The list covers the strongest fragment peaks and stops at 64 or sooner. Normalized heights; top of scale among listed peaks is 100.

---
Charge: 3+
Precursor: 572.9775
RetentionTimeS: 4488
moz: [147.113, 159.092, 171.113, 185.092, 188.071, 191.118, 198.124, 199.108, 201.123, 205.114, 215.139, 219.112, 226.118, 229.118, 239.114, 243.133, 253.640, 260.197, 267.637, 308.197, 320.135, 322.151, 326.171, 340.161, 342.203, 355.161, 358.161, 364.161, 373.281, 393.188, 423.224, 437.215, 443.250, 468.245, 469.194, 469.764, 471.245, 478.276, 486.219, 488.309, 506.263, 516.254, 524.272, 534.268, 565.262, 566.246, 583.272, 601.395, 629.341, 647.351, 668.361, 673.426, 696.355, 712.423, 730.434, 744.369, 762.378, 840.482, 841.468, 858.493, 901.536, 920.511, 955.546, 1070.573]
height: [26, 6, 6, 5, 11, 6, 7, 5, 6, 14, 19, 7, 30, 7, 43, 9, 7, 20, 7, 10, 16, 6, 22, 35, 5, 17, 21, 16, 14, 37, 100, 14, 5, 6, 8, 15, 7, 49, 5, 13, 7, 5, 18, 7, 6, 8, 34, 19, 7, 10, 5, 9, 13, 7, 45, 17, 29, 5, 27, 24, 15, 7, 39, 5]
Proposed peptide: THTPPLDPQELDILK
Probability correct: 0.99
Other candidates: nothing close
Modified residues: none | Chemical formula: C77H125N19O25 | Mass error: +0.7 ppm | Share of listed intensity explained: 80% | Bonds covered: 13 of 14 | Source protein: Epidermal growth factor receptor (EGFR, P00533)
Annotated peaks:
y(1) 147.11
TP-CO internal 171.11
PQ-CO internal 198.12
TP internal 199.11
LD-CO internal 201.12
EL-CO internal 215.14
b(4)^2 219.11
PQ internal 226.12
LD internal 229.12
b(2) 239.11
EL internal 243.13
y(2) 260.20
b(5)^2 267.64
PPL internal 308.20
b(3)-H2O 322.15
PLD internal 326.17
b(3) 340.16
LDI internal 342.20
PQE internal 355.16
ELD internal 358.16
y(3) 373.28
PPLD internal 423.22
b(4) 437.22
PQEL internal 468.25
y(8)-NH3^2 469.76
ELDI internal 471.25
y(8)^2 478.28
QELD internal 486.22
y(4) 488.31
b(5)-H2O 516.25
b(5) 534.27
PQELD internal 583.27
y(5) 601.40
b(6)-H2O 629.34
b(6) 647.35
PQELDI internal 696.36
y(6)-H2O 712.42
y(6) 730.43
b(7)-H2O 744.37
b(7) 762.38
y(7)-H2O 840.48
y(7)-NH3 841.47
y(7) 858.49
y(8) 955.55
y(9) 1070.57

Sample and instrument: The specimen is from Homo sapiens. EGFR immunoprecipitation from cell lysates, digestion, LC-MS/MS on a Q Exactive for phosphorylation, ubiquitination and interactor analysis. Sample details: material: cells; genotype: wild type EGFR; extract: EGFR immunoprecipitate; method: AP-MS, Q Exactive. Note that fragmentation was by HCD.